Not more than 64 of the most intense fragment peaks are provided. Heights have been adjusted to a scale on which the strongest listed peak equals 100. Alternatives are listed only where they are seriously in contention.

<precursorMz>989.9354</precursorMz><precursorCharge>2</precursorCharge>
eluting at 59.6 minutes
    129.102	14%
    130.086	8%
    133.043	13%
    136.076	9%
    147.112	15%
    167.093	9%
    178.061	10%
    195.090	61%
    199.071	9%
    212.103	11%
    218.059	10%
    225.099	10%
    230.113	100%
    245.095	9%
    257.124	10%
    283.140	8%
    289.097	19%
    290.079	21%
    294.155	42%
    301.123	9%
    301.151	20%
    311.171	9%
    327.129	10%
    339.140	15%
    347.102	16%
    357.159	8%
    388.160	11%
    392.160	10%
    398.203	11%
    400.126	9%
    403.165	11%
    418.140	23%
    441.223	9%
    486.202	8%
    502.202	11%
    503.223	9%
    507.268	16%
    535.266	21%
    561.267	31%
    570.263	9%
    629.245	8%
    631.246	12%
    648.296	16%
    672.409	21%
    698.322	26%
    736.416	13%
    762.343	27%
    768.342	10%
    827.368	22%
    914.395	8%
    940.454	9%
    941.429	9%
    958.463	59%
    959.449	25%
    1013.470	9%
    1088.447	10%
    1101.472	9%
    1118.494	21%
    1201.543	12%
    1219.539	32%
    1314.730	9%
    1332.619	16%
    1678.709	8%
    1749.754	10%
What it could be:
1. TQAGC[+57.0215]EITC[+57.0215]PVNSHYEL, high, 99%
Chemical formula: C82H127N23O30S2
Error: +0.1 ppm
Protein match: Mucin-2 (Fcgbpl1, E9PVG8)
Location: 1521-1537
Species: Mus musculus
Fragment ions:
mz,ion
133.043,imm C(cam)
136.076,imm Y
212.103,b2-H2O
230.113,b2
257.124,internal QAG
283.140,b3-H2O
289.097,internal AGC[+57.0215]
301.151,b3
311.171,internal PVN
339.140,internal NSH
347.102,internal GC[+57.0215]E
357.159,internal C[+57.0215]PV
388.160,internal SHY
398.203,internal PVNS
403.165,internal C[+57.0215]EI
418.140,internal AGC[+57.0215]E
502.202,internal NSHY
561.267,y4
648.296,y5
698.322,internal PVNSHY
762.343,y6
940.454,y8-H2O
941.429,y8-NH3
958.463,y8
1101.472,y9-NH3
1118.494,y9
1219.539,y10
1332.619,y11
1678.709,y14
1749.754,y15

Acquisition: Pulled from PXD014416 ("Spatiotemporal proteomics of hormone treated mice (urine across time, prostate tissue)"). The origin of the sample is Mus musculus. Conditions of this sample: material: prostate; treatment: untreated; time: 8 weeks. Enzyme used for proteolysis: trypsin. Which instrument and fragmentation? Q Exactive and HCD.